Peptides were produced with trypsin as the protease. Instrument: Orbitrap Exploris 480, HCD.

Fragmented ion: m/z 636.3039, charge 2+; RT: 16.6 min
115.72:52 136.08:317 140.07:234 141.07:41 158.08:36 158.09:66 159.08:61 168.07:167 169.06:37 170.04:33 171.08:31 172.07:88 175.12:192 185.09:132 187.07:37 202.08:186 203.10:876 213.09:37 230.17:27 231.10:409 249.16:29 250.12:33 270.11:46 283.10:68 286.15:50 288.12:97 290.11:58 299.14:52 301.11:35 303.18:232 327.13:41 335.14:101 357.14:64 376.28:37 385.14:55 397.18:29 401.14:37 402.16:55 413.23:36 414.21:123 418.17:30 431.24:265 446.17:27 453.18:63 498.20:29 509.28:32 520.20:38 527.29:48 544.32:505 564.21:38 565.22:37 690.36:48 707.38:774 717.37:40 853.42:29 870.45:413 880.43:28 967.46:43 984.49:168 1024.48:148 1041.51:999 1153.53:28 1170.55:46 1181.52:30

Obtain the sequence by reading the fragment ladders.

Precursor (2+) at m/z 636.3039: neutral mass 1270.593 Da.

y series, read from the C-terminus, beginning at water plus a proton (19.018):
y1 175.12: +156.10 = R
y ion 303.18: +128.06 = a gap that may be Q, or A + G (this step gives no order)
y ion 431.24: +128.06 = Q
y ion 544.32: +113.08 = L/I
y ion 707.38: +163.06 = Y
y ion 870.45: +163.07 = Y
y ion 984.49: +114.04 = N
y ion 1041.51: +57.02 = G
y ion 1170.55: +129.04 = E
Remainder from the last y ion to MH+: 101.05 = T

From the N-terminus, the b series, with one proton (1.007) as its origin:
b2 231.10: +230.09 = a gap that may be E + T, or M + V (this step gives no order)
b3 288.12: +57.02 = G
b4 402.16: +114.04 = N
b5 565.22: +163.06 = Y

These steps get as far as TEGNYYLQ[128.06 Da]R, leaving the gaps open. L = Leu or Ile.

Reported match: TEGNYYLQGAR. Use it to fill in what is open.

128.06 = GA (calculated 128.059)
Peptide mass: 1270.594 Da (calculated).

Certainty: 99%
Assigned peaks: {"immonium Y": 136.08, "y1-NH3": 158.09, "EG-CO internal": 159.08, "EG-H2O internal": 169.06, "GN internal": 172.07, "y1": 175.12, "EG internal": 187.07, "a2": 203.10, "b2-H2O": 213.09, "b2": 231.10, "b3-H2O": 270.11, "EGN-H2O internal": 283.10, "y3-NH3": 286.15, "b3": 288.12, "YY-CO internal": 299.14, "EGN internal": 301.11, "y3": 303.18, "YY internal": 327.13, "GNY internal": 335.14, "b4-NH3": 385.14, "b4": 402.16, "y4-H2O": 413.23, "y4-NH3": 414.21, "y4": 431.24, "GNYY internal": 498.20, "y5-NH3": 527.29, "y5": 544.32, "b5": 565.22, "y6-NH3": 690.36, "y6": 707.38, "y7-NH3": 853.42, "y7": 870.45, "y8-NH3": 967.46, "y8": 984.49, "y9-NH3": 1024.48, "y9": 1041.51, "y10-NH3": 1153.53, "y10": 1170.55}